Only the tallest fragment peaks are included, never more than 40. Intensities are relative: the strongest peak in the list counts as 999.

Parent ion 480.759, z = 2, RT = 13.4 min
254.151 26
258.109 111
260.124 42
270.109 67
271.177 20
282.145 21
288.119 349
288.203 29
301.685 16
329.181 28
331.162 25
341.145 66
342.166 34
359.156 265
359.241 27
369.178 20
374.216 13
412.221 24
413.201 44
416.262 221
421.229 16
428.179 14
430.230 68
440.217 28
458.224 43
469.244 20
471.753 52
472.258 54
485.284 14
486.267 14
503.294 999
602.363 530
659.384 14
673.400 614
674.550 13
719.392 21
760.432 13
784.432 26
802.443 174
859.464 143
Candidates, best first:
1) TGEAVSGALR (99%)
Mods: none
Chemical formula: C39H69N13O15
Share of listed intensity explained: 94%
Cleavages seen: 8 of 9
Protein: D-alanine--D-alanine ligase (ddl, Q1D0T3)
Observed mass: 959.503 Da
Residues whose order the peaks leave open: L9-R10
Assigned peaks: 288.203 -> y2; 359.241 -> y3; 416.262 -> y4; 503.294 -> y5; 602.363 -> y6; 301.685 -> y6^2; 673.400 -> y7; 802.443 -> y8; 859.464 -> y9; 288.119 -> b3; 359.156 -> b4; 458.224 -> b5; 271.177 -> y2-NH3; 485.284 -> y5-H2O; 486.267 -> y5-NH3; 784.432 -> y8-H2O; 421.229 -> y9-H2O^2; 270.109 -> b3-H2O; 341.145 -> b4-H2O; 440.217 -> b5-H2O; 260.124 -> a3; 331.162 -> a4; 430.230 -> a5; 471.753 -> p-H2O^2; 258.109 -> internal-GEA; 329.181 -> internal-SGAL; 472.258 -> p-H2O^2+i

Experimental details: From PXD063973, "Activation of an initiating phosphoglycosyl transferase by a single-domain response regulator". Sample organism: Myxococcus xanthus DK 1622. The sample: strain: DK1622 background; material: cells. Digest: trypsin. Instrument = Orbitrap Exploris 480; fragmentation = HCD.